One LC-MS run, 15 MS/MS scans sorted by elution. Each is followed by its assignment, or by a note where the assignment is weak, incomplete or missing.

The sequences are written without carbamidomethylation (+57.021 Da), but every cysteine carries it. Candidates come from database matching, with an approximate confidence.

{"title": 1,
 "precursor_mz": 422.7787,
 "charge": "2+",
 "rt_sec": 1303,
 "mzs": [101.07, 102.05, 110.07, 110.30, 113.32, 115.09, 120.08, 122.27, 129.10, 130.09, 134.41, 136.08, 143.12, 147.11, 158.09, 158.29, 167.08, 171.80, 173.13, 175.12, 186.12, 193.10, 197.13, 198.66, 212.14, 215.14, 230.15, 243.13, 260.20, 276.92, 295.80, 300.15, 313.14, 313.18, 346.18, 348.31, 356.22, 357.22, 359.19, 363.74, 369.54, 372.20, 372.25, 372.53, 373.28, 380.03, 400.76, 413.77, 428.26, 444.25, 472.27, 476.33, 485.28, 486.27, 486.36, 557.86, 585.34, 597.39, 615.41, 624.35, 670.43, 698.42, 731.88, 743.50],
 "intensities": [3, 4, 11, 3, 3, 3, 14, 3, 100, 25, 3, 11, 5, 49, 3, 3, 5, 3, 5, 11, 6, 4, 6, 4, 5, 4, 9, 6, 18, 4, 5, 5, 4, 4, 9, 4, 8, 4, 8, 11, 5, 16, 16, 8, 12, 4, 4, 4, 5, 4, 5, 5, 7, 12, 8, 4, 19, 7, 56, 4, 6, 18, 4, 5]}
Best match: TKEILLK (almost certain)
Chemical formula: C39H73N9O11; Calculated mass: 843.5430 Da; Bonds covered: 6 of 6; Measured neutral mass: 843.543 Da
Peaks accounted for:
imm E	102.05
y1-H2O	129.10
y1-NH3	130.09
y1	147.11
b2-H2O	212.14
b2	230.15
y2	260.20
int. EIL	356.22
b3	359.19
y6-NH3++	363.74
y6++	372.25
y3	373.28
parent-H2O++	413.77
b4	472.27
y4	486.36
y5-H2O	597.39
y5	615.41
y6	743.50

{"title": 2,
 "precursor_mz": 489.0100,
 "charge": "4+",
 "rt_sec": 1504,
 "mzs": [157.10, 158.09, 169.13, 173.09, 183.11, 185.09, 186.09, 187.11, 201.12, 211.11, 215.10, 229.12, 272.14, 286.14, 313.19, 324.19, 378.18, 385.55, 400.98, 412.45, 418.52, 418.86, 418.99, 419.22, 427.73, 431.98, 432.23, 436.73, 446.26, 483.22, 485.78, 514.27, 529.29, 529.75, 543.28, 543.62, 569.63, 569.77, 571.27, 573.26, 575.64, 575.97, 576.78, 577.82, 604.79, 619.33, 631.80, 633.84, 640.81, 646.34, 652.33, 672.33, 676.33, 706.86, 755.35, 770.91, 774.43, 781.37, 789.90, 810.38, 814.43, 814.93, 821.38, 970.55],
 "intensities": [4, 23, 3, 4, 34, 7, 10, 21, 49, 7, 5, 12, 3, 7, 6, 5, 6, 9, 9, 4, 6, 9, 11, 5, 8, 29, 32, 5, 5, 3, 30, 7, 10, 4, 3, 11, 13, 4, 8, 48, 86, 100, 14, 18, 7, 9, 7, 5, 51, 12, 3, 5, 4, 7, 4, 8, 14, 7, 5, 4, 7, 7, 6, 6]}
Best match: EVPSKEEPSPVKAEVAEK (almost certain)
Chemical formula: C85H141N21O31; Calculated mass: 1952.0102 Da; Bonds covered: 10 of 17; Measured neutral mass: 1952.011 Da
Peaks accounted for:
a2	201.12
b2-H2O	211.11
b2	229.12
int. PSK	313.19
y9+++	324.19
y11+++	385.55
y16++++	431.98
y16++++ 13C	432.23
y4	446.26
y9++	485.78
y14+++	514.27
y10++	529.29
y15+++	543.28
int. PSKEE	571.27
y16+++	575.64
y16+++ 13C	575.97
y11++	577.82
y6	646.34
b6-H2O	652.33
y13++	706.86
y14++	770.91
y7	774.43
b7-H2O	781.37
y15++	814.43
y15++ 13C	814.93
y9	970.55

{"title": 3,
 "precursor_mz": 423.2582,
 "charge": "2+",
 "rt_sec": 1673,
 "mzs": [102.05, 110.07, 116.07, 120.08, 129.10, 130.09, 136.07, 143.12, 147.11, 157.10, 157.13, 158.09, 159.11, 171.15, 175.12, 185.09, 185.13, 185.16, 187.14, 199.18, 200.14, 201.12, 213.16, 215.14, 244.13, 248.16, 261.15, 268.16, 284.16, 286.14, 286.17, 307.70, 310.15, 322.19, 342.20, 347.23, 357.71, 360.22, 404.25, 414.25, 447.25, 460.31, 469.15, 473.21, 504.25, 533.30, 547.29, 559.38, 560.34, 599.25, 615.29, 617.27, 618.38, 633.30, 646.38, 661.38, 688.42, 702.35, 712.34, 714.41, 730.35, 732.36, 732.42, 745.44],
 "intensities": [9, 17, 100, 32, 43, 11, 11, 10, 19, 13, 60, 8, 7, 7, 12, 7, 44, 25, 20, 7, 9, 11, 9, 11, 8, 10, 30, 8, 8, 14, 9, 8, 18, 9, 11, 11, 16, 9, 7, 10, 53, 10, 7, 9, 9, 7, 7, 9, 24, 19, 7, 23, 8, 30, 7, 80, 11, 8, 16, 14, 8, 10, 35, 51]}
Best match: LATISVNK (almost certain)
Chemical formula: C37H68N10O12; Calculated mass: 844.5018 Da; Bonds covered: 7 of 7; Measured neutral mass: 844.502 Da
Peaks accounted for:
y1-H2O	129.10
y1-NH3	130.09
y1	147.11
a2	157.13
b2	185.13
y2-NH3	244.13
y2	261.15
b3-H2O	268.16
b3	286.17
y6-H2O++	322.19
y7-H2O++	357.71
y3	360.22
parent-H2O++	414.25
y4	447.25
y5	560.34
y6	661.38
y7-H2O	714.41
y7	732.42

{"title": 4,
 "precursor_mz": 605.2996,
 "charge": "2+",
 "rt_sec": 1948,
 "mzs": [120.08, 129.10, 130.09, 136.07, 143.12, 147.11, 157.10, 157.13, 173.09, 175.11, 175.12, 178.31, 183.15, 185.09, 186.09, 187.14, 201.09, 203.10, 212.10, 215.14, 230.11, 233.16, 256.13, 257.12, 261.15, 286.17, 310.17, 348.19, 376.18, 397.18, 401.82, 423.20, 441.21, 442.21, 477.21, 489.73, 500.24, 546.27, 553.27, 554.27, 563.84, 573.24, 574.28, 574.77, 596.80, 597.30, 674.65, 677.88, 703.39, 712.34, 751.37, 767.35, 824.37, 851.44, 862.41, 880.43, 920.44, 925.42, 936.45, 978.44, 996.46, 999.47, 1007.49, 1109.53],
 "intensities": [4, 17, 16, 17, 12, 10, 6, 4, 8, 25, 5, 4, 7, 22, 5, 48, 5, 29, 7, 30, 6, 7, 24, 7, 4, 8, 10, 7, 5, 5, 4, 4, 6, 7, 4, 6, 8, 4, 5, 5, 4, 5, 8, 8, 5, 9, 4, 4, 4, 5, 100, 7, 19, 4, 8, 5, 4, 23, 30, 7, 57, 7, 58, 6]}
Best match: TTAGQPTGWYK (almost certain)
Chemical formula: C55H80N14O17; Calculated mass: 1208.5826 Da; Bonds covered: 6 of 10; Measured neutral mass: 1208.585 Da
Peaks accounted for:
y1-H2O	129.10
y1-NH3	130.09
imm Y	136.07
y1	147.11
int. TA	173.09
a2	175.11
b2-H2O	185.09
int. GQ	186.09
b2	203.10
int. TAG-H2O	212.10
int. TAG	230.11
b3-H2O	256.13
int. AGQ	257.12
y2	310.17
b5-H2O	441.21
int. PTGW	442.21
y4	553.27
y6	751.37
y7-NH3	862.41
y8	936.45
y9	1007.49
Further peaks fit a co-eluting peptide: TLATGYEVDGGK, charge 2, m/z 605.80; its peaks: b2 215.14, y3 261.15, b3 286.17, y4 376.18, y7 767.35, y8 824.37, y9 925.42, y10 996.46, y11 1109.53

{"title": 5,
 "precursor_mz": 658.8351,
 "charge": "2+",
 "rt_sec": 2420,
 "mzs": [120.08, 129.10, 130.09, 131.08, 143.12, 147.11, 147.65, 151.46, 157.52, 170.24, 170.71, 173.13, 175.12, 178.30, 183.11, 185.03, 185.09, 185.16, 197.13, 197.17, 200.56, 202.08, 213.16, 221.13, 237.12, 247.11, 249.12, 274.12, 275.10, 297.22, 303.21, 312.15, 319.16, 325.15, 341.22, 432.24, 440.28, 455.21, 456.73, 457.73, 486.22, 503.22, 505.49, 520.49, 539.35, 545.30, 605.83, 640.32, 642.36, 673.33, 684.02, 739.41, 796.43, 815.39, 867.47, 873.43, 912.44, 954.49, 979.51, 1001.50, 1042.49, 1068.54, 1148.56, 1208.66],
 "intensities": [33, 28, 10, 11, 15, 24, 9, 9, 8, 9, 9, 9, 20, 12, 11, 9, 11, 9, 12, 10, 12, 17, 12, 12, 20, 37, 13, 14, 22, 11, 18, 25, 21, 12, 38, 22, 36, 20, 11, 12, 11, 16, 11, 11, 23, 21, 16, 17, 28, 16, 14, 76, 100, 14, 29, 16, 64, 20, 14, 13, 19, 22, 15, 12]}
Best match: FTNSAGPPPPGFK (almost certain)
Chemical formula: C62H89N15O17; Calculated mass: 1315.6561 Da; Bonds covered: 8 of 12; Measured neutral mass: 1315.656 Da
Peaks accounted for:
imm F	120.08
y1-H2O	129.10
y1-NH3	130.09
y1	147.11
a2	221.13
b2	249.12
b5-H2O	503.22
y5	545.30
y6	642.36
y7	739.41
y8	796.43
y9	867.47
y10	954.49
y11	1068.54

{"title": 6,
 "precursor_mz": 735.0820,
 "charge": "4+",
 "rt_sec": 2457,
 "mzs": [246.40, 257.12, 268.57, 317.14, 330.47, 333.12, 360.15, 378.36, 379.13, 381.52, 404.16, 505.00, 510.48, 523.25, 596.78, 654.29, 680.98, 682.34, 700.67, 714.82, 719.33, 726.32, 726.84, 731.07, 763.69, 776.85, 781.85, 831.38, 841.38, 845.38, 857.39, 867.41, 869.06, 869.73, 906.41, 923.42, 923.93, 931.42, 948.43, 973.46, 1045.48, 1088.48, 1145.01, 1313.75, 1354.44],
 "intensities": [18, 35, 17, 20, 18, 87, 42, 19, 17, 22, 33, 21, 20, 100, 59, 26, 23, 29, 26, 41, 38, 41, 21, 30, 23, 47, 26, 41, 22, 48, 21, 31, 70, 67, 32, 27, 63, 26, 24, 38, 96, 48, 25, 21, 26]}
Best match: M[Oxidation]GQAGSTISNSHAQPFDFPDDNQNSKK (highly likely)
Chemical formula: C122H185N37O46S; Calculated mass: 2936.2995 Da; Bonds covered: 8 of 26; Measured neutral mass: 2936.299 Da
Peaks accounted for:
int. GQA	257.12
int. AGST	317.14
b3	333.12
int. PFD	360.15
b4	404.16
y9++	523.25
y10++	596.78
y11++	654.29
y20+++	763.69
y14-H2O++	831.38
y23+++	845.38
y24+++	869.06
y8	948.43
y9	1045.48
y19++	1088.48

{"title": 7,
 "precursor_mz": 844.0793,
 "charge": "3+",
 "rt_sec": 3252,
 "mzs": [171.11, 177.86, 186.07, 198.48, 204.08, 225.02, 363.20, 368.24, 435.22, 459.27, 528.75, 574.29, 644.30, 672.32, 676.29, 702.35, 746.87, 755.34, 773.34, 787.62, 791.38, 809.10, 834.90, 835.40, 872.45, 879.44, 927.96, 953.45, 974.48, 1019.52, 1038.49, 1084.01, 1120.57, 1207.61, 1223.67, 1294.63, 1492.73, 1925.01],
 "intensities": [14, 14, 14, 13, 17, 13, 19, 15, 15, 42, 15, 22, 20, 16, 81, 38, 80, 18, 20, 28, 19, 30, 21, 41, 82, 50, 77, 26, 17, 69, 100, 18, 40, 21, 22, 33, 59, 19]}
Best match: M[Oxidation]KEPSSPPPAPTSSTFGLQDGNLR (highly likely)
Chemical formula: C108H172N30O38S; Calculated mass: 2529.2170 Da; Bonds covered: 11 of 23; Measured neutral mass: 2529.216 Da
Peaks accounted for:
int. GL	171.11
int. PPPA	363.20
y4	459.27
y5	574.29
b6	676.29
y6	702.35
y14++	746.87
b7-H2O	755.34
b7	773.34
y8	872.45
y17++	879.44
y18++	927.96
y9	1019.52
b10	1038.49
y10	1120.57
y11	1207.61
y12	1294.63
y14	1492.73

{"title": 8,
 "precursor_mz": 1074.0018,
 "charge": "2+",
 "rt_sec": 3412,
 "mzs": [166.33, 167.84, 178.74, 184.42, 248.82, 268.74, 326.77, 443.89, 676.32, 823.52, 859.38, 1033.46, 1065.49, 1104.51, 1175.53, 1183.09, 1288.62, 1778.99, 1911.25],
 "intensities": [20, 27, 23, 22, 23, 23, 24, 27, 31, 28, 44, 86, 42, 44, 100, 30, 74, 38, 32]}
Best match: SADESGQALLAAGHYASDEVR (highly likely)
Chemical formula: C89H139N27O35; Calculated mass: 2145.9927 Da; Bonds covered: 5 of 20; Measured neutral mass: 2145.989 Da
Peaks accounted for:
y6	676.32
b9	859.38
y9	1033.46
parent-NH3++	1065.49
y10	1104.51
y11	1175.53
y12	1288.62

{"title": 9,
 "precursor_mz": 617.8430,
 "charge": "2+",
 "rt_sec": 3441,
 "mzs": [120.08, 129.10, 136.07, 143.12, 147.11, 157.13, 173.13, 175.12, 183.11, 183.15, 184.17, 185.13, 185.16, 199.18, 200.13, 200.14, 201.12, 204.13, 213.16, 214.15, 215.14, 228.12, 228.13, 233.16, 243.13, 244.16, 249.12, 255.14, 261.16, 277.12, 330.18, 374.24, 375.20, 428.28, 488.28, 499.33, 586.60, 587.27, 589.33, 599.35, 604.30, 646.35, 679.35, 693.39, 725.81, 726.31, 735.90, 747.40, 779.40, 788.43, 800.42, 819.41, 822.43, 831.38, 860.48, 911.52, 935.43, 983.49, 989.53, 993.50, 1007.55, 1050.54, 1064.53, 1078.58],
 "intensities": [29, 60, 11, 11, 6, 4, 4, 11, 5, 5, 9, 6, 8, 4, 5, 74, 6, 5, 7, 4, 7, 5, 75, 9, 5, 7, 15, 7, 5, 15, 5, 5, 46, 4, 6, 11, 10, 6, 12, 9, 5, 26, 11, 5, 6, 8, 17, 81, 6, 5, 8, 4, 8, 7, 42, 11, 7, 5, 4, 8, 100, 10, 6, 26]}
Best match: QVFLDRDLTK (highly likely)
Chemical formula: C55H91N15O17; Calculated mass: 1233.6717 Da; Bonds covered: 4 of 9; Measured neutral mass: 1233.671 Da
Peaks accounted for:
imm F	120.08
y1-H2O	129.10
y1	147.11
a2	200.14
int. LT	215.14
b2	228.13
int. FL-CO	233.16
int. FL	261.16
b3	375.20
b4	488.28
y6	747.40
y7	860.48
y8-H2O	989.53
y8	1007.55

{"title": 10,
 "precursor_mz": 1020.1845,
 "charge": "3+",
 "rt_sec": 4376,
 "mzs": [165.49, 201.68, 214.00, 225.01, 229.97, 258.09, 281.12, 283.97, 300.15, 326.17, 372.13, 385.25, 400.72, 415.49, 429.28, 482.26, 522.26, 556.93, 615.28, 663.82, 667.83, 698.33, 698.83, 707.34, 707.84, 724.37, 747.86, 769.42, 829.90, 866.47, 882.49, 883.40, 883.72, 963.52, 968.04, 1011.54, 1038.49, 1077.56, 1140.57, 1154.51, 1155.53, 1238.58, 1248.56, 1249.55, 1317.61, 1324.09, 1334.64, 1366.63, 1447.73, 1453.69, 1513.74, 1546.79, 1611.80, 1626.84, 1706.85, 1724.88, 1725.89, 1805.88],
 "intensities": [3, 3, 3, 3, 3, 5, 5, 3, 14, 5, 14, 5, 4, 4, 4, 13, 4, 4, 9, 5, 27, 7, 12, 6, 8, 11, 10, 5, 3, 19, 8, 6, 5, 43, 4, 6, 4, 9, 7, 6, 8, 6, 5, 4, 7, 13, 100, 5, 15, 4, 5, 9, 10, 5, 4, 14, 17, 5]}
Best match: ETVKPVEVEEGESVVLPCNPPPSAEPLR (highly likely)
Chemical formula: C133H216N34O46S; Calculated mass: 3057.5329 Da; Bonds covered: 12 of 27; Measured neutral mass: 3057.532 Da
Peaks accounted for:
int. PC	258.09
int. PVE	326.17
int. PCN	372.13
y3	385.25
y9++	482.26
b12++	663.82
y12++	667.83
b13-H2O++	698.33
b13-H2O++ 13C	698.83
y13++	724.37
b14-H2O++	747.86
y7	769.42
y8	866.47
b8	882.49
y9	963.52
b9	1011.54
y10	1077.56
b10	1140.57
y12-NH3	1317.61
y12	1334.64
y13	1447.73
y14	1546.79
b15	1611.80
b16	1724.88
b16 13C	1725.89

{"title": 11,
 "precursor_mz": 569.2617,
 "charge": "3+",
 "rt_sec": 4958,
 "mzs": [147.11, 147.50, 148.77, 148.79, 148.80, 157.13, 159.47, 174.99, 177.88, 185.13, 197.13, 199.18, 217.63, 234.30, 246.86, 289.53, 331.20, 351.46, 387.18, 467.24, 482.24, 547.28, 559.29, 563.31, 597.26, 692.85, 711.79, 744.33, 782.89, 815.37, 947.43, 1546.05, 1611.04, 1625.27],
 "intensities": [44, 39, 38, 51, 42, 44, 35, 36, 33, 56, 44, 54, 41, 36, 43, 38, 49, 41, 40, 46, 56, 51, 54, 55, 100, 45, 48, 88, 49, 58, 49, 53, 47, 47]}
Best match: ALAEDSDIFFDYSGR (highly likely)
Chemical formula: C76H108N18O27; Calculated mass: 1704.7631 Da; Bonds covered: 5 of 14; Measured neutral mass: 1704.763 Da
Peaks accounted for:
a2	157.13
b2	185.13
y4	482.24
y5	597.26
y6	744.33
b8	815.37

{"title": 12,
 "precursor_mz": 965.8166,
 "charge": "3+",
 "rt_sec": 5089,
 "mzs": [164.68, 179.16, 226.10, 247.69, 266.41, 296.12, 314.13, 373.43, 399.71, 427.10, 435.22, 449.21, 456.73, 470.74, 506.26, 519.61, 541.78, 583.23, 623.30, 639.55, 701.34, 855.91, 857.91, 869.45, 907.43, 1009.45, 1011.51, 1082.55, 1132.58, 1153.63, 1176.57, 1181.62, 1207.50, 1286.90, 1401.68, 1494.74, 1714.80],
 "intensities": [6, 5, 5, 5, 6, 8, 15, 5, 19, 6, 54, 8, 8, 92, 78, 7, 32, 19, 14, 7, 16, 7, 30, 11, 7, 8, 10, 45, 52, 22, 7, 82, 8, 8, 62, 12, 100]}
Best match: EREAAVAAAAAAVPSEPGDPLEAVAFEEK (highly likely)
Chemical formula: C126H199N33O45; Calculated mass: 2894.4298 Da; Bonds covered: 9 of 28; Measured neutral mass: 2894.428 Da
Peaks accounted for:
int. PSE-H2O	296.12
int. PSE	314.13
b8++	399.71
b9++	435.22
b10++	470.74
b11++	506.26
b12++	541.78
int. PSEPGD	583.23
y5	623.30
y13++	701.34
y16++	857.91
b9	869.45
y17++	907.43
b11	1011.51
b12	1082.55
y10	1132.58
a13	1153.63
b13	1181.62
y13	1401.68
b16	1494.74
y16	1714.80

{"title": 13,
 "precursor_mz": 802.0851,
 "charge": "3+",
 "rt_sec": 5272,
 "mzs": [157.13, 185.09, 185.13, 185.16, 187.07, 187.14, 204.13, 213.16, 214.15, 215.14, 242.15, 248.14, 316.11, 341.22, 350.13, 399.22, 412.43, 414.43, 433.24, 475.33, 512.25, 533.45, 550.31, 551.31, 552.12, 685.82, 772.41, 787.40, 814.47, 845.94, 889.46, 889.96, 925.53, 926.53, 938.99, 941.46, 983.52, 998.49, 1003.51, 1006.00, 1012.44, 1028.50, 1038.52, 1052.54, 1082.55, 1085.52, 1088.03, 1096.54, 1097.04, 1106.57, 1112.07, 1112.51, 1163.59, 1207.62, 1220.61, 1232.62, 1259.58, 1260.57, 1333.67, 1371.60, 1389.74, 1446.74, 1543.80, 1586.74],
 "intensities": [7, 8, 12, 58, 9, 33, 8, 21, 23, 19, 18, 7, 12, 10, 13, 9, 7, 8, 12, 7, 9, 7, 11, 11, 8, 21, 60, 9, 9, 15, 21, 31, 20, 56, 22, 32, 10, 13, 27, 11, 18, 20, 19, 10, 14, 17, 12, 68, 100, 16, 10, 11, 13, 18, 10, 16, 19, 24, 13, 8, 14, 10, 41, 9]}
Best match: VLGEEVSFPLTGCLGQVVEDKK (highly likely)
Chemical formula: C106H174N26O35S; Calculated mass: 2403.2356 Da; Bonds covered: 9 of 21; Measured neutral mass: 2403.233 Da
Peaks accounted for:
a2	185.16
b2	213.16
int. GEE	316.11
b4	399.22
y14++	772.41
y15++	845.94
y16++	889.46
y16++ 13C	889.96
y17++	938.99
y18++	1003.51
y20-NH3++	1088.03
y20++	1096.54
y20++ 13C	1097.04
y11	1232.62
y12	1333.67
y13	1446.74
y14	1543.80

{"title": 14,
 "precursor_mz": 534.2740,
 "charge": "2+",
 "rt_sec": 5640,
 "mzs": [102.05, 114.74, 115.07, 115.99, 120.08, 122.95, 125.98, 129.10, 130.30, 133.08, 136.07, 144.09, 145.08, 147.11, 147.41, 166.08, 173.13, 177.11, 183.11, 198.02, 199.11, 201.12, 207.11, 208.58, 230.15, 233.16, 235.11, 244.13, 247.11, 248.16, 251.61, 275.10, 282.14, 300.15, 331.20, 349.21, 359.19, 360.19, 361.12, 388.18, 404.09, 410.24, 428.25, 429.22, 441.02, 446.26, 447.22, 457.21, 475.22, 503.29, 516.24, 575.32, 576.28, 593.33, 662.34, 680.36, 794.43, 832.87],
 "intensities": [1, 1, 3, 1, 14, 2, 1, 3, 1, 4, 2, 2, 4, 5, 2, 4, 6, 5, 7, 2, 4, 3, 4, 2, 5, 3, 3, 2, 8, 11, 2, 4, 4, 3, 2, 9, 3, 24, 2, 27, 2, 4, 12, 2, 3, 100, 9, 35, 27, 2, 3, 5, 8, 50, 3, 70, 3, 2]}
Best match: SGKDSLVSM[Oxidation]K (about even)
Measured neutral mass: 1066.533 Da
Peaks accounted for:
y1-H2O	129.10
y1	147.11
int. SL-CO	173.13
int. SL-H2O	183.11
int. SL	201.12
y2-CH4SO	230.15
b4	388.18
int. LVSM[Oxidation]	447.22
b5-H2O	457.21
b5	475.22
y5-H2O	575.32
y5	593.33
y6-H2O	662.34
y6	680.36

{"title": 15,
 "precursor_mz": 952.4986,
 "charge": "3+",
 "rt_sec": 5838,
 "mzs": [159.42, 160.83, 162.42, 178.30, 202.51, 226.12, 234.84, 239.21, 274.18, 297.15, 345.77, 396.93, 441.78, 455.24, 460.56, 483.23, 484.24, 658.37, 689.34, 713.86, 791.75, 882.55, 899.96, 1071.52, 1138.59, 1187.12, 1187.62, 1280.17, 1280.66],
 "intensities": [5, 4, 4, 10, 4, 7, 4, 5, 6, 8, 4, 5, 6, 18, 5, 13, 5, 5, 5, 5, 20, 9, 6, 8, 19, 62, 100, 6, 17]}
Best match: APQWPPYTAGAQQYVSLDLRPLEVR (about even)
Measured neutral mass: 2854.474 Da
Peaks accounted for:
y2	274.18
b3	297.15
y7++	441.78
a4	455.24
b4	483.23
y7	882.55
y20++	1138.59
y21++	1187.12
y21++ 13C	1187.62
y22++	1280.17
y22++ 13C	1280.66

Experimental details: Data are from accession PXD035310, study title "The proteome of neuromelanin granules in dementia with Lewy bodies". Organism(s): Homo sapiens. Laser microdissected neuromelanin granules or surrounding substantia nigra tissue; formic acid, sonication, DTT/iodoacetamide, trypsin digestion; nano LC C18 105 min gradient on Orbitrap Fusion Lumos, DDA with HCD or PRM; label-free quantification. Protein digestion was performed with trypsin. Instrument: Orbitrap Fusion Lumos (fragmentation by HCD).